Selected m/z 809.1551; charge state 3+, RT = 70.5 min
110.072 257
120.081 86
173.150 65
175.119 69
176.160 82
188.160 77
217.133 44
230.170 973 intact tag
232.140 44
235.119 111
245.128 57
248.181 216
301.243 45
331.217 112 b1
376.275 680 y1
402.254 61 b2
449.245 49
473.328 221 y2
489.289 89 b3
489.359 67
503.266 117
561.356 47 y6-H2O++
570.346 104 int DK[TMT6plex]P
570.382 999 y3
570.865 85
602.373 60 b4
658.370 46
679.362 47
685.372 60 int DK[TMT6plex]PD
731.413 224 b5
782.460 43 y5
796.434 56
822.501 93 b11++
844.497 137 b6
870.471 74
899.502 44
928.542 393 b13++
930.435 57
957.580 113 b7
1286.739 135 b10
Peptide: [TMT6plex]-TASIEIITLDK[TMT6plex]PDPPK[TMT6plex], very strong
Mods: a TMT 6/10/11-plex tag on the N-terminus, a TMT 6/10/11-plex tag on K11 and a TMT 6/10/11-plex tag on K16
Monoisotopic mass: 2424.4448 Da
Precursor mass error: -0.6 ppm
Share of listed intensity explained: 72%
Bonds covered: 12 of 15
From protein: Titin (TTN, A0A5F5PKC5)
Residues: 24202-24217
Taxon: Equus caballus
Observed mass: 2424.443 Da
Order taken from the database: T8-D10, P12-D13

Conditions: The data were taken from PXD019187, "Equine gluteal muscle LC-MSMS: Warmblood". Organism of origin: Equus caballus. Sample conditions: strain: Warmblood; material: gluteus medius muscle; mixed groups: myofibrillar myopathy and control horses in one TMT10 set; extract: RIPA buffer protein extract, tryptic peptides. The peptides come from proteins digested with trypsin. MS instrument: Q Exactive HF.